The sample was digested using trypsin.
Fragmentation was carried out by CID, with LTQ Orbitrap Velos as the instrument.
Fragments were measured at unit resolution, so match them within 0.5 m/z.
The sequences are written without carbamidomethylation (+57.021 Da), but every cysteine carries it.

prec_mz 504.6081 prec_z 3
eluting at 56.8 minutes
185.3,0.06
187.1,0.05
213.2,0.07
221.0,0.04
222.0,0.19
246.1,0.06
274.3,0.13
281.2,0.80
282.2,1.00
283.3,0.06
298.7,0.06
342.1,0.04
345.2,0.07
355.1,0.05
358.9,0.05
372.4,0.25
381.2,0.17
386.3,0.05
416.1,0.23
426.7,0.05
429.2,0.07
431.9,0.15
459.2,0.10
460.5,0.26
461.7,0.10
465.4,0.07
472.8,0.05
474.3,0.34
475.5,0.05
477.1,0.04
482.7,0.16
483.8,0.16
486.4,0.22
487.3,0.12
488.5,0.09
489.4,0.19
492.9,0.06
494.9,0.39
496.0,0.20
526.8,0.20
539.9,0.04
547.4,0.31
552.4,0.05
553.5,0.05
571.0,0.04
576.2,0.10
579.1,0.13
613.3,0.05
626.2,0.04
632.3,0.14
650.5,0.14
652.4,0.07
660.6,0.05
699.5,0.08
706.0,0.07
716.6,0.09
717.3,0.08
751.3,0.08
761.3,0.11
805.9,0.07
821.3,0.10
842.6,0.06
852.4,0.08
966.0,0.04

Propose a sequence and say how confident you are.
- LVEYFVTLSDGLR (confident)

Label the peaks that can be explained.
[(185.3, "a2"), (213.2, "b2"), (274.3, "y5++"), (345.2, "y3"), (372.4, "y7-H2O++"), (381.2, "y7++"), (460.5, "y4"), (461.7, "y4 isotope"), (474.3, "b8-H2O++"), (526.8, "b9++"), (547.4, "y5"), (650.5, "y11++"), (652.4, "b5"), (852.4, "b7")]

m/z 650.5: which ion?
The signal at m/z 650.5 is annotated y11++: the last 11 residues (EYFVTLSDGLR), charge 2+.

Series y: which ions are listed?
y3, y4, y5, y7 and y11.

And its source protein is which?
Unsaturated rhamnogalacturonyl hydrolase YteR like protein (HYQ45_007231, A0A8I2ZMJ0), residues 382 to 394; it is shared, with other genes numbering 2.